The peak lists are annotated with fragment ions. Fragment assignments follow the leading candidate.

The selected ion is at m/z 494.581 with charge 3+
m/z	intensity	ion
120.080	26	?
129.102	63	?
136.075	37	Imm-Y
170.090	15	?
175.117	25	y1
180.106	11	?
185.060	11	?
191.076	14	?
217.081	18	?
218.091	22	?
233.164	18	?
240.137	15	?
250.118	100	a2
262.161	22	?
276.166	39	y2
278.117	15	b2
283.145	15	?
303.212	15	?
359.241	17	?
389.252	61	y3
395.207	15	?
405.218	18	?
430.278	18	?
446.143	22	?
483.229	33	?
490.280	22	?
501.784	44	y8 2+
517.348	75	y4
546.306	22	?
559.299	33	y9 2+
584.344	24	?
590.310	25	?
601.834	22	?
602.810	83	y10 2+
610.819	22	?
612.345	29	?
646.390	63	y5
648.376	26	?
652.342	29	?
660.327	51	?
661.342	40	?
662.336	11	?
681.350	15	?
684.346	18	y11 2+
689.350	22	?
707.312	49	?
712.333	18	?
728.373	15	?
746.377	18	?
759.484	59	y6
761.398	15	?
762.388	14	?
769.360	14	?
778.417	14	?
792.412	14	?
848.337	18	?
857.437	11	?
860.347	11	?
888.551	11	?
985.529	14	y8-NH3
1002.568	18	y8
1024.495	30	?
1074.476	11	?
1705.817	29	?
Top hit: NYSDNELEKITR
Confidence: 0.99
Other possibilities: -
Cleavages seen: 10 of 11
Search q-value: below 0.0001
Precursor neutral mass: 1480.721 Da
Residues whose order the peaks leave open: N5-E6

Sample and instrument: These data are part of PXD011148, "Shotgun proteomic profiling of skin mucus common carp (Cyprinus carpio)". Sample: Cyprinus carpio. Sample details: material: skin mucus; treatment: Ichthyophthirius multifiliis exposure by cohabitation; time: 9 days post-exposure; group: exposed 9 days. Enzyme: trypsin. Instrument: TripleTOF 5600.